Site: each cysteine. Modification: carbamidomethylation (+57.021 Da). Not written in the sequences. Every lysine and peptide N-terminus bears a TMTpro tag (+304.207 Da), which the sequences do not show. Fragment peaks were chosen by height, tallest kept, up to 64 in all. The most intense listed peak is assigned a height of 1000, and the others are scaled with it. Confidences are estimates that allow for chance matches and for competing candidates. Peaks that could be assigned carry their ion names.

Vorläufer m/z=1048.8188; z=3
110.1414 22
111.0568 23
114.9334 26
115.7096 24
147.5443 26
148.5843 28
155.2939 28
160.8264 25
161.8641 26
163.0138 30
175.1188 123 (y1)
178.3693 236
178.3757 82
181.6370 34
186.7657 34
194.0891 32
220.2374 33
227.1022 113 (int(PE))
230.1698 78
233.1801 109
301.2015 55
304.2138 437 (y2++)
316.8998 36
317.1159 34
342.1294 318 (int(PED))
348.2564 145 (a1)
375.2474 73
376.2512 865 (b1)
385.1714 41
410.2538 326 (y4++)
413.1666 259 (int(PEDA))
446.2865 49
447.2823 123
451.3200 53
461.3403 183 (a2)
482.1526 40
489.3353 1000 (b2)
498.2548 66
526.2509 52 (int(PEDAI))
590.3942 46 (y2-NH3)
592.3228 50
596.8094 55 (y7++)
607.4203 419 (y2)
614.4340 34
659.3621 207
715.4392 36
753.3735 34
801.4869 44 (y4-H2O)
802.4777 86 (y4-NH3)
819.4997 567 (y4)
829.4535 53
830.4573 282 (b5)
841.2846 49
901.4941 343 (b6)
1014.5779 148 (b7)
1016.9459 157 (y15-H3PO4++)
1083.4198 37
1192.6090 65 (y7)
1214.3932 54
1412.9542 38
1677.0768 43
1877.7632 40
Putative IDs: {"AIPEDAIPEES[Phospho]GDEDEEDPDKR": "probable"}
Monoisotopic mass: 3143.4317 Da
Explained intensity: 74%
Protein match: Histone deacetylase 1 (Hdac1, O09106)
Location: 383-404
Stretches of unproven order: P3-D5, P8-D15, E16-D18, P19-D20

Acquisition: The sample was prepared from Mus musculus. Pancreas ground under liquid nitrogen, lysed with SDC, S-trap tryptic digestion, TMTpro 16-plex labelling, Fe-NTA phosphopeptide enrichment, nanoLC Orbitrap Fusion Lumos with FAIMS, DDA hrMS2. Experimental condition: material: pancreas tissue; extract: phosphopeptide enrichment (Fe-NTA). The proteins were cleaved with trypsin. Recorded with HCD fragmentation (instrument: Orbitrap Fusion Lumos).